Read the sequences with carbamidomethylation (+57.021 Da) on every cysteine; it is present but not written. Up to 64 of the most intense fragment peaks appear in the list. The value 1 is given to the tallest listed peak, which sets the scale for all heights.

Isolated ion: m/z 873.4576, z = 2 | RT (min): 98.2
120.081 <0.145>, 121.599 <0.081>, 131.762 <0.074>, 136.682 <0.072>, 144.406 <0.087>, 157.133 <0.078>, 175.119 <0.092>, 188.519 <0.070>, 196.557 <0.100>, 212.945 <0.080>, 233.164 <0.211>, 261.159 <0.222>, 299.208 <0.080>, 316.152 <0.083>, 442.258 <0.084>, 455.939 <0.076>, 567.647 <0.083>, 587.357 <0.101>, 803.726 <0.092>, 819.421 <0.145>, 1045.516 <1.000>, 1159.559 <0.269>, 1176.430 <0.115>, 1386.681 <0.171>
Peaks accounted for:
120.08 → Imm-F
175.12 → y1
233.16 → a2
261.16 → b2
587.36 → b6
819.42 → y7
1045.52 → y9
1159.56 → y10
1386.68 → y13
Match: IFVGGLNPEATEETIR
Match confidence: 0.90
Share of listed intensity explained: 65%
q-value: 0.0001
Source protein: Heterogeneous nuclear ribonucleoprotein A/B (HNRNPAB, A0A671VL58)
Organism: Sparus aurata
Precursor neutral mass: 1744.901 Da
Order not fixed by the main ion series: I1-F2, G4-L6, P8-E9, A10-I15

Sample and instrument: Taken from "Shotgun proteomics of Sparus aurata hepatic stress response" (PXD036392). The sample was taken from Sparus aurata. Proteins were digested with trypsin. Measured on Q Exactive.